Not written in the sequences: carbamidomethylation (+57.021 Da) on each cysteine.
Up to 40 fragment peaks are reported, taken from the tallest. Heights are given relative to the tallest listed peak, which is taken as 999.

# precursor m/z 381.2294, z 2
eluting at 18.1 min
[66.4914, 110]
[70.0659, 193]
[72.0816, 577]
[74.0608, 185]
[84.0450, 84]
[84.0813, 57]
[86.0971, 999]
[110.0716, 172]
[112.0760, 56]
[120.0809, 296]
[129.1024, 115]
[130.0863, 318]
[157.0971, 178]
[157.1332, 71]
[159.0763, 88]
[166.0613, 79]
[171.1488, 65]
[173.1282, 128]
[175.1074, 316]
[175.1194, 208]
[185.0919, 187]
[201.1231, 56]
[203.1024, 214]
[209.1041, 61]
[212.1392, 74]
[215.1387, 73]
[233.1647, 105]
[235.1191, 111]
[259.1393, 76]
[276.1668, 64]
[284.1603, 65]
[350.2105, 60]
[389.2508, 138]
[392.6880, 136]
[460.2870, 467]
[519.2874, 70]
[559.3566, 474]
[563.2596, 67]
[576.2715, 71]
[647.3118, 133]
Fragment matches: y1+ = 175.1194 | y2+ = 276.1668 | y3+ = 389.2508 | y4+ = 460.2870 | y5+ = 559.3566 | b2+ = 203.1024 | y2-NH3+ = 259.1393 | b2-H2O+ = 185.0919 | b3-H2O+ = 284.1603 | a1+ = 74.0608 | a2+ = 175.1074 | int(TV-CO) = 173.1282 | int(TV) = 201.1231 | int(LT) = 215.1387 | imm V = 72.0816 | imm L/I = 86.0971
Best hit: TTVALTR (prob. 99%)
PTMs: none; Formula: C32H60N10O11; Theoretical neutral mass: 760.4443 Da; Backbone bonds with an ion: 5 of 6; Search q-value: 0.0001; Precursor neutral mass: 760.444 Da; Residues whose order the peaks leave open: none

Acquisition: The analysed material came from Myxococcus xanthus DK 1622. The sample: strain: DK1622 derivative. Enzyme used for proteolysis: trypsin. What were the spectra measured on? Q Exactive.